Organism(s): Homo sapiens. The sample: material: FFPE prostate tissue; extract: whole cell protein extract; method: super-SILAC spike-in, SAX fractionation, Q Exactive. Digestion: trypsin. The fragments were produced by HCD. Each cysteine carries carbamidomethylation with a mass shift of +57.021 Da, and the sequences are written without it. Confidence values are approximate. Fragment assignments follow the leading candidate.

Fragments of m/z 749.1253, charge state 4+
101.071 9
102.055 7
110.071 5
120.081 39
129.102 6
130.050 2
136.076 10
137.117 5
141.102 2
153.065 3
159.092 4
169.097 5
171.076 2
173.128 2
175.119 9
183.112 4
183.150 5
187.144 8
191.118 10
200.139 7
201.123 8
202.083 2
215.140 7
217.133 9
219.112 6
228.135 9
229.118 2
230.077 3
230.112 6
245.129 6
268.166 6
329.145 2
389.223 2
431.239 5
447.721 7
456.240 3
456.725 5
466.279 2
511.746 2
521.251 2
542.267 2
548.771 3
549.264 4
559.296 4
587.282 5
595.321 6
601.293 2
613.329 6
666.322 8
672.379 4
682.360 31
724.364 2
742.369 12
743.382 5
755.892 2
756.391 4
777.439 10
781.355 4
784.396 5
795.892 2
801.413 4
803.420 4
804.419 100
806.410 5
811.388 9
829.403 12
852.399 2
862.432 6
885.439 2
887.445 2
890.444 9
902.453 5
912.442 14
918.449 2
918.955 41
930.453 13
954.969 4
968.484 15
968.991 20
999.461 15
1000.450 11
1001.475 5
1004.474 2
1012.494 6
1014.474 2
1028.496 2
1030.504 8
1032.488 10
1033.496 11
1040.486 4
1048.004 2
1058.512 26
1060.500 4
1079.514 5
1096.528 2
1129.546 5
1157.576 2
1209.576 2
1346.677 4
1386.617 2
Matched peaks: 175.119 is y1; 777.439 is y6; 389.223 is y6++; 682.360 is y12++; 755.892 is y13++; 804.419 is y14++; 890.444 is y16++; 918.955 is y17++; 968.484 is y18++; 229.118 is b2; 613.329 is b5; 742.369 is b6; 829.403 is b7; 930.453 is b8; 1058.512 is b9; 1157.576 is b10; 1079.514 is y9-NH3; 1346.677 is y12-NH3; 466.279 is b4-H2O; 595.321 is b5-H2O; 724.364 is b6-H2O; 811.388 is b7-H2O; 912.442 is b8-H2O; 456.725 is b8-H2O++; 1040.486 is b9-H2O; 521.251 is b9-NH3++; 102.055 is a1; 201.123 is a2; 801.413 is a7; 902.453 is a8; 141.102 is internal PA-CO; 169.097 is internal PA; 200.139 is internal QV-CO; 217.133 is internal PF-CO; 228.135 is internal QV; 230.077 is internal GGD; 230.112 is internal TQ; 245.129 is internal PF; 268.166 is internal PAV; 329.145 is internal VGGD; 587.282 is internal PAVFGD; 101.071 is imm(Q); 120.081 is imm(F); 968.991 is y18++ M+1
What it could be:
  EVRVEESTQVGGDPFPAVFGDFLGRER	0.99
Molecular formula: C132H201N37O43
Precursor mass error: +1.4 ppm
Share of listed intensity explained: 65%
Bond coverage: 13 of 26
Protein match: Filamin-C (FLNC, Q14315)
Organism: Homo sapiens
Order taken from the database: E1-V2, R3-E5, G12-D13, P16-D21, F22-E26